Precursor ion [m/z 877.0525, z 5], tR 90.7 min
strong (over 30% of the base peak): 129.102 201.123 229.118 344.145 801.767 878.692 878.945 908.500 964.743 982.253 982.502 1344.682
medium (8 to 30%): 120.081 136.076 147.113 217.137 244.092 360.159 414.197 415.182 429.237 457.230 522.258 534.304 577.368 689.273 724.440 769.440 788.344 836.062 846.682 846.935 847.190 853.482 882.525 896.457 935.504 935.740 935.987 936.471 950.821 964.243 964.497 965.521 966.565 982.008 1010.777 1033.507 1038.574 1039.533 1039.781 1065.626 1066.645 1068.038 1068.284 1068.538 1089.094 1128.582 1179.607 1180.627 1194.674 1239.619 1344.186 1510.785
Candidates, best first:
  IDDIADGAVKPPPNKYPIFFFGTHETAFLGPKDLFPYDK: probable, 90%
Modified residues: none | Elemental formula: C210H302N46O57 | Error: +2.6 ppm | Share of listed intensity explained: 33% | Cleavages seen: 11 of 38 | From protein: Hepatoma-derived growth factor-related protein 2 (HDGFL2, Q7Z4V5) | Position in protein: 25-63 | Observed mass: 4380.226 Da | Order taken from the database: I1-D2, A5-K10, P11-K15, I18-T26, A27-L29, G30-F35, P36-D38
Fragment annotation: 120.081 -> imm F, 129.102 -> y1-H2O, 136.076 -> imm Y, 147.113 -> y1, 201.123 -> a2, 229.118 -> b2, 244.092 -> internal-ADG, 344.145 -> b3, 415.182 -> internal-DDIA, 429.237 -> a4, 457.230 -> b4, 522.258 -> y4, 534.304 -> internal-PPPNK, 896.457 -> b17++, 950.821 -> y24+++, 1128.582 -> y29+++, 1179.607 -> y10, 1344.186 -> y23++, 1344.682 -> y23++ isotope, 1510.785 -> y13

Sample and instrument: The analysed material came from Homo sapiens. Experimental condition: extract: whole proteome; method: triplex SILAC (light/medium/heavy), basic reversed-phase fractionation, Q Exactive; silac mix: light DMSO, medium lenalidomide 1 uM, heavy lenalidomide 10 uM; fraction: 08. Enzyme: trypsin. The method of fragmentation was HCD.